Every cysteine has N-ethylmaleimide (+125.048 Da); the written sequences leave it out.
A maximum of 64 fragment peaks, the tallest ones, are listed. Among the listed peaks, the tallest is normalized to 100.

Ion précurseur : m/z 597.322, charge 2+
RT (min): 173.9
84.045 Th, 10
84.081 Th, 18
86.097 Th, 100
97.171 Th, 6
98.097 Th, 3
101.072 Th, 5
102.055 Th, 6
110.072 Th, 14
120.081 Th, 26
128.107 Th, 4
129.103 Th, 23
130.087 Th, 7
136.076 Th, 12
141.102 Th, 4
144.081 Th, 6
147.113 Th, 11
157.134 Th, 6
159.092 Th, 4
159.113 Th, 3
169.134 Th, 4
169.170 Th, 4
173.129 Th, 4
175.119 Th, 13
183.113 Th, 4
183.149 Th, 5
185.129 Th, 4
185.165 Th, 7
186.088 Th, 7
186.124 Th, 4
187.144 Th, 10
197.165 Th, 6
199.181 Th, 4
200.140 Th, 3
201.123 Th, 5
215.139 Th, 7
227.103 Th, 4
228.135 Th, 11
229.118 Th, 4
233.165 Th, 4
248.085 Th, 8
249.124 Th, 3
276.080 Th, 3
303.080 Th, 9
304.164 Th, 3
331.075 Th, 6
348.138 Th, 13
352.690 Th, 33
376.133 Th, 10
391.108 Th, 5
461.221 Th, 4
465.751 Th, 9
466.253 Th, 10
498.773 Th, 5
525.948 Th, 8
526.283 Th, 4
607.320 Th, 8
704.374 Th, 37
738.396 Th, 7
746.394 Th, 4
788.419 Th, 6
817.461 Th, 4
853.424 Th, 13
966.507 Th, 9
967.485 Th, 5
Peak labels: 86.097 (L/I immonium), 120.081 (F immonium), 853.424 (y7+), 175.119 (y1+), 228.135 (b3+), 966.507 (y8+), 738.396 (y6+), 101.072 (a2+), 200.140 (a3+)
Assignment: AGVLDSVMFVR (90%)
Mods: none | Elemental formula: C53H88N14O15S | Calculated mass: 1192.6274 Da | Cleavages seen: 4 of 10 | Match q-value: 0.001

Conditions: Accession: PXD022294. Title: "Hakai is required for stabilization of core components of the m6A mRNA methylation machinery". organism=Drosophila melanogaster. Recorded for this sample: strain: S2R+; material: cells; genotype: control knockdown (lacZ dsRNA). The proteins had been digested by trypsin. Instrument: Q Exactive Plus; fragmentation: HCD.